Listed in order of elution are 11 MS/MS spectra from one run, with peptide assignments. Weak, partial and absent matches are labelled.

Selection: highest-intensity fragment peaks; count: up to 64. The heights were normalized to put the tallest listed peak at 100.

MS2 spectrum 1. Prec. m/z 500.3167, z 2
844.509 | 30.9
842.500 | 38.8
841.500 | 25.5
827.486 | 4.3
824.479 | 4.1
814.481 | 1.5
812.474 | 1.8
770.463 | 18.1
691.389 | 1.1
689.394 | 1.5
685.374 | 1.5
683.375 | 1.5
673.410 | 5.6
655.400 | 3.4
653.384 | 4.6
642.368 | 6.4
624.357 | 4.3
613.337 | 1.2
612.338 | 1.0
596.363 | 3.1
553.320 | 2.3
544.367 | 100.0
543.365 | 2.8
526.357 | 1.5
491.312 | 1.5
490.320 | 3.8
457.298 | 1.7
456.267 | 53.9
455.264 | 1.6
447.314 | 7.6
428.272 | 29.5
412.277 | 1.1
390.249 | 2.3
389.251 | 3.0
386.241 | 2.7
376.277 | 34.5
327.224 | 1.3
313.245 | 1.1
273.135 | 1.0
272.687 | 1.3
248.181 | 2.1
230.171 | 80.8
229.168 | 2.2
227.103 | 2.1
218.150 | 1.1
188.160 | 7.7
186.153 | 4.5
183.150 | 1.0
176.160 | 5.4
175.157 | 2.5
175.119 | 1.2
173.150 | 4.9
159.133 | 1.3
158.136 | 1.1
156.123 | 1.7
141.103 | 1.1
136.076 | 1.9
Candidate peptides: no reliable match
Precursor neutral mass: 998.619 Da

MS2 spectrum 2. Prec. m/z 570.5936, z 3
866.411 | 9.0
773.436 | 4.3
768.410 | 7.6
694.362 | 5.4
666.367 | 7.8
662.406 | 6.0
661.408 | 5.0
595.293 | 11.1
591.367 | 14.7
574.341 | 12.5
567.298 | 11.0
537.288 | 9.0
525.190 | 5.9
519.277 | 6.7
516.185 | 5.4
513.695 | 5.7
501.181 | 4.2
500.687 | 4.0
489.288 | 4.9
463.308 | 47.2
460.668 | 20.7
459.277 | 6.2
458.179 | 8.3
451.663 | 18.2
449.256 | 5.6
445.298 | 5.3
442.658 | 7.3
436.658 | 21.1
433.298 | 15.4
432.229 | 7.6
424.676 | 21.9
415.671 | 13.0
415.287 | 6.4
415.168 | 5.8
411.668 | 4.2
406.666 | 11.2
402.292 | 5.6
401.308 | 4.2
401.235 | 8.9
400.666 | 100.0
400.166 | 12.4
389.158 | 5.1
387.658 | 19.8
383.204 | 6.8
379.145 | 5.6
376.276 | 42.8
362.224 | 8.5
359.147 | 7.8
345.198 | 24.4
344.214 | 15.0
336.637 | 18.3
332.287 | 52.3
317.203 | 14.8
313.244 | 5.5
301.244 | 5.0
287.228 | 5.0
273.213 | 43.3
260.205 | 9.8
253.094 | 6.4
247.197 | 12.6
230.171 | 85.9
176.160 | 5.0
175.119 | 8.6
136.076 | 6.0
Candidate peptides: no confident match
Precursor neutral mass: 1708.759 Da

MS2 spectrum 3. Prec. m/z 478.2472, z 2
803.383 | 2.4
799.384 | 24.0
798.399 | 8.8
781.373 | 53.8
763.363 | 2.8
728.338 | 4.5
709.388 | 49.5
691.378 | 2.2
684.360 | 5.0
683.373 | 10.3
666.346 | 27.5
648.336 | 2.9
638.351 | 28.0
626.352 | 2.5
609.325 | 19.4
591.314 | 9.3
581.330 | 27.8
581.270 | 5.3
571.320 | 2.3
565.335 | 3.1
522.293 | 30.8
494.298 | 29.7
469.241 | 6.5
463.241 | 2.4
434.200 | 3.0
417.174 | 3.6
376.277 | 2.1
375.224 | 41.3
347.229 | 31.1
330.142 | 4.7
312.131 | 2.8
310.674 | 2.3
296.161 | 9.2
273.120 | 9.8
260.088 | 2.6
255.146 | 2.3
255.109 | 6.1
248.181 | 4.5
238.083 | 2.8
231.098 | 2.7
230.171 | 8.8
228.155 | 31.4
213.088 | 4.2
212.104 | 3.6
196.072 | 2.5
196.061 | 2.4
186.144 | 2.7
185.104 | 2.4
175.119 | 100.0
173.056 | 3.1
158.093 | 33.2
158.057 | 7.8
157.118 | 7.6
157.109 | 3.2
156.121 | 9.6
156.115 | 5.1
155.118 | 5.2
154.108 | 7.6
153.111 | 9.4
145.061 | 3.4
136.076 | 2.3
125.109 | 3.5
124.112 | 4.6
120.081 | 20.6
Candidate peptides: unknown
Precursor neutral mass: 954.480 Da

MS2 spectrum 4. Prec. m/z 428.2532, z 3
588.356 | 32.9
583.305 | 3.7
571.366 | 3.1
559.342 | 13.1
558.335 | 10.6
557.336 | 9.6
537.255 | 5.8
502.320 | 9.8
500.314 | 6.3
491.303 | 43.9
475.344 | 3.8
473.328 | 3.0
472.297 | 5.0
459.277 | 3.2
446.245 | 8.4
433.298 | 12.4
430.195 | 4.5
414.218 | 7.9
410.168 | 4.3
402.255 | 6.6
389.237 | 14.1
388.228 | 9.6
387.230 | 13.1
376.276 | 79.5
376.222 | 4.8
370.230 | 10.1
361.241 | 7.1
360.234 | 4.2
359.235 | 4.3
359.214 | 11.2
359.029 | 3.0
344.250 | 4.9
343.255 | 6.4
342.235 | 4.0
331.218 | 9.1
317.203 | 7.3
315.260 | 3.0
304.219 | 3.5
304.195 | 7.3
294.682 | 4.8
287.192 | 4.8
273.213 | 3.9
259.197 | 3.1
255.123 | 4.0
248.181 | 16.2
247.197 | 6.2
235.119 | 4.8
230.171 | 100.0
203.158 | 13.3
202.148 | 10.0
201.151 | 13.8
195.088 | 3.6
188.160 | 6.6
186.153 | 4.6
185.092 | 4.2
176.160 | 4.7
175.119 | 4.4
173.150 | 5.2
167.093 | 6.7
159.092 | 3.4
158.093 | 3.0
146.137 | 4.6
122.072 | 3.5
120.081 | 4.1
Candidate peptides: no peptide assigned
Precursor neutral mass: 1281.738 Da

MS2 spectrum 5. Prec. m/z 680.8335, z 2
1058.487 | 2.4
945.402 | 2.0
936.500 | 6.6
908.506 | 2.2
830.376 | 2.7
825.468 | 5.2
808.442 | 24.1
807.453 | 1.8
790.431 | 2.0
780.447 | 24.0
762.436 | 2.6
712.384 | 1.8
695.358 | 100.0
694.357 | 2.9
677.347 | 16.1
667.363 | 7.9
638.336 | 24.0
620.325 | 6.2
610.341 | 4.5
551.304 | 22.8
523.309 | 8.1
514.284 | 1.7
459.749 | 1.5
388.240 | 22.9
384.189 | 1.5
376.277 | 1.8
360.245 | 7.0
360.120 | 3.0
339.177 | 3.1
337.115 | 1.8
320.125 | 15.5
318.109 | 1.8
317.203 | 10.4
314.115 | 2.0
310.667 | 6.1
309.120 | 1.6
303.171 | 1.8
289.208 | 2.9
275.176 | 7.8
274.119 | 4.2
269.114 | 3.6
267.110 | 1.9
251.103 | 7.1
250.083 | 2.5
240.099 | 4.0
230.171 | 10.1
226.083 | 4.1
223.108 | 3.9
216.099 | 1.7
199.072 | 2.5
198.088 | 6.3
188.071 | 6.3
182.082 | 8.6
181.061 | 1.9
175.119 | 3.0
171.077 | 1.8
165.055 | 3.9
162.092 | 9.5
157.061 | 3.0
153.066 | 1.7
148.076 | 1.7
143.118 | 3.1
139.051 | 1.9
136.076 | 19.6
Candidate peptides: unidentified
Precursor neutral mass: 1359.652 Da

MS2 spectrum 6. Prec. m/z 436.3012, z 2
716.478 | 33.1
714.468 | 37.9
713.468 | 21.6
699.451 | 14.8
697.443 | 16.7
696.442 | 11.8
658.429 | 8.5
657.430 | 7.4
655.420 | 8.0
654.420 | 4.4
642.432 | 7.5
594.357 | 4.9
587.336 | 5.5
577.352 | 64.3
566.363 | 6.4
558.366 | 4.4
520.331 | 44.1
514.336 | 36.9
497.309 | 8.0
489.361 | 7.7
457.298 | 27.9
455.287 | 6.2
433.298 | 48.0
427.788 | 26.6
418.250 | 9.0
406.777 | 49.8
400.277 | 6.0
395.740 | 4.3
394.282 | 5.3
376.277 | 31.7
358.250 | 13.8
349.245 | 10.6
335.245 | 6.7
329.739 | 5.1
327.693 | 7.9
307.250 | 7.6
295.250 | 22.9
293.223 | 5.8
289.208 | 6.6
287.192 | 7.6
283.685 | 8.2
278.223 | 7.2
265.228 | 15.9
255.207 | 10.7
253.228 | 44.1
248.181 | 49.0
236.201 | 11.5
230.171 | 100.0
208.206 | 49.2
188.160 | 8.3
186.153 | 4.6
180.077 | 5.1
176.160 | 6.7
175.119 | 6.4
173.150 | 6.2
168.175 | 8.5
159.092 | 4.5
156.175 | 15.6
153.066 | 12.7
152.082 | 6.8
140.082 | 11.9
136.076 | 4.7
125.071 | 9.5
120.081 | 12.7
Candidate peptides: no reliable match
Precursor neutral mass: 870.588 Da

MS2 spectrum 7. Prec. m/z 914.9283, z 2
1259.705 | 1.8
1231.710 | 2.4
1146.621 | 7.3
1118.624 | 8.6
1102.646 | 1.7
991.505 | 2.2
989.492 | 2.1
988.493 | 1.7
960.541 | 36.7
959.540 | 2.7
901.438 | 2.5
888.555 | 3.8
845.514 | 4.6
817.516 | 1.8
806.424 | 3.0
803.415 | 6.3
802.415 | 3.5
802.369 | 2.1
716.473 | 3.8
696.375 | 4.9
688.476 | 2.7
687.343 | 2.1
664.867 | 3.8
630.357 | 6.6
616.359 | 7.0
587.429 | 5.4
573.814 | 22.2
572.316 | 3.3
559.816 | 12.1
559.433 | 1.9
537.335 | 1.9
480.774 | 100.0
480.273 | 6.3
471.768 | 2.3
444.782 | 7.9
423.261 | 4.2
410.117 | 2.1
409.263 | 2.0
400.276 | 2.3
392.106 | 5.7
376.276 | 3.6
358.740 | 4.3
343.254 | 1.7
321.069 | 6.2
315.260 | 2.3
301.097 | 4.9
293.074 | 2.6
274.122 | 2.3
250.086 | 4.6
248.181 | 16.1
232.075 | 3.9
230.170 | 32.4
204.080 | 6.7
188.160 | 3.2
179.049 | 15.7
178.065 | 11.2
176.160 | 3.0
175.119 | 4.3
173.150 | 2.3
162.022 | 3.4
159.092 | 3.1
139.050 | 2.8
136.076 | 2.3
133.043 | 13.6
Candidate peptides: not identified
Precursor neutral mass: 1827.842 Da

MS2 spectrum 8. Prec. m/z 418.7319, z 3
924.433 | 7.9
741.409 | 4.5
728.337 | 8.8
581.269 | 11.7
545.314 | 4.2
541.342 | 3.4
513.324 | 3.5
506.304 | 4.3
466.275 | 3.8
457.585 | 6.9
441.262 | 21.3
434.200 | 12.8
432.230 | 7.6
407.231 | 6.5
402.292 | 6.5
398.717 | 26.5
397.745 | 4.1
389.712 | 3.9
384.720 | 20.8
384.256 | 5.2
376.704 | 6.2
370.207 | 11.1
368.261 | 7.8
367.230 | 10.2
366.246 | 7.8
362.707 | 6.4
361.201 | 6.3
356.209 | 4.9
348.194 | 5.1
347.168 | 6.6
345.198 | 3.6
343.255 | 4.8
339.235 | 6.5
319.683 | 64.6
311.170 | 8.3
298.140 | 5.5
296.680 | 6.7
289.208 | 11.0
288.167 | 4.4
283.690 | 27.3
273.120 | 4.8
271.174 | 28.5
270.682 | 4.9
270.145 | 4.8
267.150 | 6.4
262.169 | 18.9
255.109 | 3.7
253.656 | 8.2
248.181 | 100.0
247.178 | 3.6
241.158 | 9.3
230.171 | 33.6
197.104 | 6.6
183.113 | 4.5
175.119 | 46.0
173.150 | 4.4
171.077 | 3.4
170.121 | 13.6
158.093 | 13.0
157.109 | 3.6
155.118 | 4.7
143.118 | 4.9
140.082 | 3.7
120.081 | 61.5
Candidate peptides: not identified
Precursor neutral mass: 1253.174 Da

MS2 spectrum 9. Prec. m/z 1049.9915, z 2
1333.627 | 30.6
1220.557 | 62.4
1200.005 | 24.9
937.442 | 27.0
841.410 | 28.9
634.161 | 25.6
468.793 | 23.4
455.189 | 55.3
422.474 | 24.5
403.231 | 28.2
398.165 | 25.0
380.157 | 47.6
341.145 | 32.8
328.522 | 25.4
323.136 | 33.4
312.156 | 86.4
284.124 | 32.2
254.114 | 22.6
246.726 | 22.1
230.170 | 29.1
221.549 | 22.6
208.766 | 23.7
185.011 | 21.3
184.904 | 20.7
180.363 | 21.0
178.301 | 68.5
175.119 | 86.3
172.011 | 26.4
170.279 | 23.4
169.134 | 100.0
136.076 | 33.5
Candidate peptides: none found
Precursor neutral mass: 2097.968 Da

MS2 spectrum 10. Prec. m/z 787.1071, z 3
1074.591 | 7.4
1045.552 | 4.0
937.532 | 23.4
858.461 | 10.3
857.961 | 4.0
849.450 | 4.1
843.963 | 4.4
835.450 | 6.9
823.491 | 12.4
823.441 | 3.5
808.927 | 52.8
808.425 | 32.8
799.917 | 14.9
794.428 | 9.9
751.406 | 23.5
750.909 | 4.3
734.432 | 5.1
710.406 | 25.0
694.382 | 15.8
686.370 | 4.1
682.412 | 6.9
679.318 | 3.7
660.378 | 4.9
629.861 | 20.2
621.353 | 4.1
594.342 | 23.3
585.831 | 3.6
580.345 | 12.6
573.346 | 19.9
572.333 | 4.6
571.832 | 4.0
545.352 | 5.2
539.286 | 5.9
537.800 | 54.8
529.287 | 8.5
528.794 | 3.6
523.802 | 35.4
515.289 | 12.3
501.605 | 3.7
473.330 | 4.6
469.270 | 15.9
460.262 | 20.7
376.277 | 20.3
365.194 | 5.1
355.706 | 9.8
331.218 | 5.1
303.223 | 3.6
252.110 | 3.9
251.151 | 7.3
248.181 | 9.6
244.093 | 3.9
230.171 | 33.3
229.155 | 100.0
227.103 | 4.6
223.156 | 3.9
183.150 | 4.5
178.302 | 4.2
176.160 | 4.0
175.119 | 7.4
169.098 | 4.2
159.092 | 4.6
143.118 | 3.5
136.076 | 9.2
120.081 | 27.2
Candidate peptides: no peptide assigned
Precursor neutral mass: 2358.299 Da

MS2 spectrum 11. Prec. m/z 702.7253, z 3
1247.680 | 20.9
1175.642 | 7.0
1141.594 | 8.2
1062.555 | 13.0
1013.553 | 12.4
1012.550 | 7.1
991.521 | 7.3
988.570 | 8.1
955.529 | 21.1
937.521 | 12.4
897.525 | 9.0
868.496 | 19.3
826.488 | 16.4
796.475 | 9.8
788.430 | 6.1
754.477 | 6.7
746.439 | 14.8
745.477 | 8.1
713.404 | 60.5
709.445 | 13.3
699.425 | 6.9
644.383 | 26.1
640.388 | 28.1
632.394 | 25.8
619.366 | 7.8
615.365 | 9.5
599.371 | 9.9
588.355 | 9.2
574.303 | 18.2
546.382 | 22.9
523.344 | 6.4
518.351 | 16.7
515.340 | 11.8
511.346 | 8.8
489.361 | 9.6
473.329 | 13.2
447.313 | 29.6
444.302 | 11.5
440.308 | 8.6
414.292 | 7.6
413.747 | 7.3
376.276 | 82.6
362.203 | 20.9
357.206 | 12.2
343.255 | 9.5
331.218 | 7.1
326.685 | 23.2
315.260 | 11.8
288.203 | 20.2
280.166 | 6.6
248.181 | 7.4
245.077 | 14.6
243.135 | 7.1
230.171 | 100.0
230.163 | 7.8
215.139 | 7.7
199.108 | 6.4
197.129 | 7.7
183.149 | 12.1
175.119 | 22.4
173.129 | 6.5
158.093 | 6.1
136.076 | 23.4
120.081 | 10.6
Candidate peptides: none found
Precursor neutral mass: 2105.154 Da

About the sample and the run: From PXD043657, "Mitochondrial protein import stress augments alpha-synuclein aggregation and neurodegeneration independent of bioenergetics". Sample origin: Mus musculus. Experimental condition: material: spinal cord, Triton X-100 insoluble fraction; extract: 0.5% Triton X-100 insoluble fraction. Enzyme: trypsin. Acquired on Orbitrap Fusion Lumos.